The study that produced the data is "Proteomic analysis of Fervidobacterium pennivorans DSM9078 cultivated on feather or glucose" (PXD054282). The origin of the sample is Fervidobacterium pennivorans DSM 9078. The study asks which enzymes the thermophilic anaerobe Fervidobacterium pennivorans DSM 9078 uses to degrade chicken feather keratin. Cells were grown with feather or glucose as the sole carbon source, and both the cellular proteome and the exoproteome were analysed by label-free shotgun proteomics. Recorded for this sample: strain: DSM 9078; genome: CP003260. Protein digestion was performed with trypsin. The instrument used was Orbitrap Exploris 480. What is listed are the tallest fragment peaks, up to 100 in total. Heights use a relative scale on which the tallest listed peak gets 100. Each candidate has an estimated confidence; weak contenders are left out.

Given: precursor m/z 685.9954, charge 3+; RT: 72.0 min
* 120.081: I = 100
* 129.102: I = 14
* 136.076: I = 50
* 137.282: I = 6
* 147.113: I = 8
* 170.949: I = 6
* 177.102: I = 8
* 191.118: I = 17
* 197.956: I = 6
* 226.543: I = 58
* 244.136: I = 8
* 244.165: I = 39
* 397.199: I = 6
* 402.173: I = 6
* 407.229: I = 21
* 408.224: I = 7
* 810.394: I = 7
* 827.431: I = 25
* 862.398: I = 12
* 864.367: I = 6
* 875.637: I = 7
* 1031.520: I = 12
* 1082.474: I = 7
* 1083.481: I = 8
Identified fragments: y1 +K = 147.113, y2 +P = 244.165, y3 +Y = 407.229, y7 = 827.431, y9 +GF = 1031.520, b8 = 862.398, b10 +YG = 1082.474, y1-H2O = 129.102, a2 = 191.118, immonium F = 120.081, immonium Y = 136.076, b10 isotope = 1083.481
What it could be:
- FADKIGDDYGFGTYVYPK (prob. 90%)
Modified residues: none
Elemental formula: C98H134N20O29
Calculated monoisotopic mass: 2054.9626 Da
Bonds covered: 7 of 17
Protein: Glycoside hydrolase family 13 (Ferpe_1722, H9UE35)
Protein positions: 440-457
Precursor neutral mass: 2054.964 Da